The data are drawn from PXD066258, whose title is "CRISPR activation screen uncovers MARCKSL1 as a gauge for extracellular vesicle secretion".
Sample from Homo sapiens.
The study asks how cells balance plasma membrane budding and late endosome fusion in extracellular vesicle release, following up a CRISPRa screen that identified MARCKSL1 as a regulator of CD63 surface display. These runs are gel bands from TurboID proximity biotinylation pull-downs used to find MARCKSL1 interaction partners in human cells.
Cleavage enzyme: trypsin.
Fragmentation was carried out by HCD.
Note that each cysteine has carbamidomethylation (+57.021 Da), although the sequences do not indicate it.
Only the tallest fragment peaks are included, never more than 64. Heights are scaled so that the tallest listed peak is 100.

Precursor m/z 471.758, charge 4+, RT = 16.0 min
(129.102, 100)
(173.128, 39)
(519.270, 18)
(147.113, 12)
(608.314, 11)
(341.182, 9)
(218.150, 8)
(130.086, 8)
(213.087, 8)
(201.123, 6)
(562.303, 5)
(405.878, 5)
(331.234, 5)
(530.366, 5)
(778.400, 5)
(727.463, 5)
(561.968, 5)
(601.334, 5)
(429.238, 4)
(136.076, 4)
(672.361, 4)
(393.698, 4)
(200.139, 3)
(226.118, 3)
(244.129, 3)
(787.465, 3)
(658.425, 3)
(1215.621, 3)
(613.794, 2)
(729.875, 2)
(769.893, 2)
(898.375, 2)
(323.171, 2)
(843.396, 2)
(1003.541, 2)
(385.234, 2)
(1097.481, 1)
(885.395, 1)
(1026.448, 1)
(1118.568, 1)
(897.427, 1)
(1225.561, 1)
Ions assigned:
- y1-H2O, 129.10
- y1-NH3, 130.09
- y1, 147.11
- a2, 173.13
- y2-H2O, 200.14
- b2, 201.12
- PD internal, 213.09
- y2, 218.15
- DK internal, 244.13
- y3, 331.23
- KPD internal, 341.18
- y7-H2O++, 385.23
- y11+++, 405.88
- y14+++, 519.27
- y5, 530.37
- y15+++, 561.97
- y15+++ isotope, 562.30
- y11++, 608.31
- b11++, 613.79
- y6, 658.43
- y12++, 672.36
- y13++, 729.88
- y14-NH3++, 769.89
- y14++, 778.40
- y7, 787.47
- y9, 1003.54
- y10, 1118.57
- y11, 1215.62
Assignment: SLKPDKPDSEEQAKIAK, 99%
Chemical formula: C81H138N22O29; Calculated mass: 1883.0000 Da; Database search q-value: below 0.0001; Protein match: Alpha-catulin (CTNNAL1, Q9UBT7); Residues: 551-567; Taxon: Homo sapiens; Observed mass: 1883.003 Da; Stretches of unproven order: S1-L2, S9-E10, A13-K14